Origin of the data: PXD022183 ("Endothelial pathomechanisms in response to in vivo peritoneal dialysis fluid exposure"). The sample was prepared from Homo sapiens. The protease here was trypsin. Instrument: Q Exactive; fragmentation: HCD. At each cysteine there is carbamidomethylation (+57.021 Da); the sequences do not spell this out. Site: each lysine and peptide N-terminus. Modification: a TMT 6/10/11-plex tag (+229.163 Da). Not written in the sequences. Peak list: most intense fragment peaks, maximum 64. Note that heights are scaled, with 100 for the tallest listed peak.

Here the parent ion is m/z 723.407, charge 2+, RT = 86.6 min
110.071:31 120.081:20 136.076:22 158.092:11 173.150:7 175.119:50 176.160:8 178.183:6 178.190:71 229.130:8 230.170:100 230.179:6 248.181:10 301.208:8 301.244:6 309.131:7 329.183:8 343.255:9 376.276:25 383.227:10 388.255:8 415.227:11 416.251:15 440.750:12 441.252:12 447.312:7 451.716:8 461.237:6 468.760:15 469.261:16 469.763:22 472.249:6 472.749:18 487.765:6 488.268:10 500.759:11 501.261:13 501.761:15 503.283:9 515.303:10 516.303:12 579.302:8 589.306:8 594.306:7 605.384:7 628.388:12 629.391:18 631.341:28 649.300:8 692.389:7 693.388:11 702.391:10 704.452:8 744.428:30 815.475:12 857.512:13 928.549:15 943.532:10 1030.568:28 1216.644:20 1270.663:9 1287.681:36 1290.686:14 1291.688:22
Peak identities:
- y1 +R, 175.119
- y6, 589.306
- y7 +L, 702.391
- y8 +L, 815.475
- y9 +Q, 943.532
- y10 +S, 1030.568
- b1 +W, 416.251
- b2 +S, 503.283
- b3 +Q, 631.341
- b4 +L, 744.428
- b5 +L, 857.512
- b6 +A, 928.549
- y1-NH3, 158.092
- y2-NH3, 229.130
- a1, 388.255
- int(SQL), 329.183
- intact tag, 230.170
Putative peptide: WSQLLANSAAR (0.99)
Mods: only the fixed ones | Formula: C61[13C]4H105N18[15N]O18 | Explained intensity: 36% | Bond coverage: 7 of 10 | Protein's organism: Homo sapiens | Measured neutral mass: 1444.799 Da